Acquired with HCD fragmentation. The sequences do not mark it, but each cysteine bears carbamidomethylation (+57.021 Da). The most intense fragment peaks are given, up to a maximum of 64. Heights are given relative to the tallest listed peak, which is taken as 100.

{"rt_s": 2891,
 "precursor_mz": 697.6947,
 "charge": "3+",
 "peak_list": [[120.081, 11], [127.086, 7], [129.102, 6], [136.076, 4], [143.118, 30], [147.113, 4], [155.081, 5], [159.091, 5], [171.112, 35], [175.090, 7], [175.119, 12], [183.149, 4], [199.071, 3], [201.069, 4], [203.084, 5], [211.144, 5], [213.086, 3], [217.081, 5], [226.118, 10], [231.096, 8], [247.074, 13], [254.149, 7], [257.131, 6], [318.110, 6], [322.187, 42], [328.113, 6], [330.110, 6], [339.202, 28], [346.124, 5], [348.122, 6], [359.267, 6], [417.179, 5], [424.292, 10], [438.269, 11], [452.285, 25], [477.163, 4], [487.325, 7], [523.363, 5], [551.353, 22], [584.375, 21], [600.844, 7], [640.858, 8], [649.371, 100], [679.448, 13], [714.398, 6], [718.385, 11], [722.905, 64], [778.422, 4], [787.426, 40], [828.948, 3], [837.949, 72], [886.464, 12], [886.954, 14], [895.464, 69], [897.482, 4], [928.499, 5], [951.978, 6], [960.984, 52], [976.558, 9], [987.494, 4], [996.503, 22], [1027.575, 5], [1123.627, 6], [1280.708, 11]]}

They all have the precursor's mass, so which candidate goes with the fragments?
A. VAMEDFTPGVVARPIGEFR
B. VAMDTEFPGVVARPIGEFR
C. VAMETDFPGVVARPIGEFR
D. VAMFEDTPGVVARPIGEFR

Answer B: VAMDTEFPGVVARPIGEFR. Matches among the b and y ions: 10 for A, 14 for B, 11 for C and 10 for D.

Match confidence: very high, 99%
Identified fragments: imm. F 120.081, int. PG-CO 127.086, a2 143.118, int. PG 155.081, b2 171.112, int. AM-CO 175.090, y1 175.119, int. PI-CO 183.149, int. DT-H2O 199.071, int. AM 203.084, int. PI 211.144, int. TE-H2O 213.086, int. DT 217.081, y3++ 226.118, int. TE 231.096, int. MD 247.074, int. PGV 254.149, int. AMD 318.110, y2 322.187, int. DTE-H2O 328.113, int. MDT-H2O 330.110, int. DTE 346.124, int. MDT 348.122, b4 417.179, int. MDTE 477.163, y11++ 600.844, y12-NH3++ 640.858, y12++ 649.371, y13-NH3++ 714.398, y6 718.385, y13++ 722.905, y14-H2O++ 778.422, y14++ 787.426, y15-H2O++ 828.948, y15++ 837.949, y16-H2O++ 886.464, y16-NH3++ 886.954, y16++ 895.464, y8-NH3 928.499, y17-H2O++ 951.978, y17++ 960.984, y18-H2O++ 987.494, y18++ 996.503, y9-NH3 1027.575, y12-NH3 1280.708